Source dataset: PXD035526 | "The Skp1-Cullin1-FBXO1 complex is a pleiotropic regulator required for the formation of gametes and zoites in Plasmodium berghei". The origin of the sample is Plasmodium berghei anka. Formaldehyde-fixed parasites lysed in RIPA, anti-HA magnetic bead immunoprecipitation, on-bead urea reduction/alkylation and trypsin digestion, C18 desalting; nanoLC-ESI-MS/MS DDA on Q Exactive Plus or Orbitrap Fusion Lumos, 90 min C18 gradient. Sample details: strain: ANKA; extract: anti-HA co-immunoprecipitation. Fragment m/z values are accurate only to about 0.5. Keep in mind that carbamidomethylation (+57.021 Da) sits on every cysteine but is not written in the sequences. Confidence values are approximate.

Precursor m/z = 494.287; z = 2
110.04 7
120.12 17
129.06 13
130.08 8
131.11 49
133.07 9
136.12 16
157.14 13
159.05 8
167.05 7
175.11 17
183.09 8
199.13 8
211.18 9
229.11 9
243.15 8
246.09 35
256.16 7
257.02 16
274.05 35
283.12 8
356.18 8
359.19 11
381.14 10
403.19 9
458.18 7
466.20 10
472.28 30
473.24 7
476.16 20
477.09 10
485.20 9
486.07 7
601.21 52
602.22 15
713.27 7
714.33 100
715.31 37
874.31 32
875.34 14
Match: LCLELIAR
Reliability: very high, 99%
Mods: only the fixed ones
Molecular formula: C43H78N12O12S
Calculated monoisotopic mass: 986.5583 Da
Intensity explained: 62%
Bond coverage: 5 of 7
Source protein: Arginase (ARG, A0A509AF89)
Position in protein: 340-347
Protein's organism: Plasmodium berghei
Stretches of unproven order: L5-A7
Peak annotations:
175.11,y1
472.28,y4
601.21,y5
714.33,y6
874.31,y7
274.05,b2
157.14,y1-H2O
229.11,y2-NH3
256.16,b2-H2O
257.02,b2-NH3
246.09,y2 or a2
359.19,y3 or a3
485.20,parent-H2O++
473.24,y4 M+1
602.22,y5 M+1
715.31,y6 M+1
875.34,y7 M+1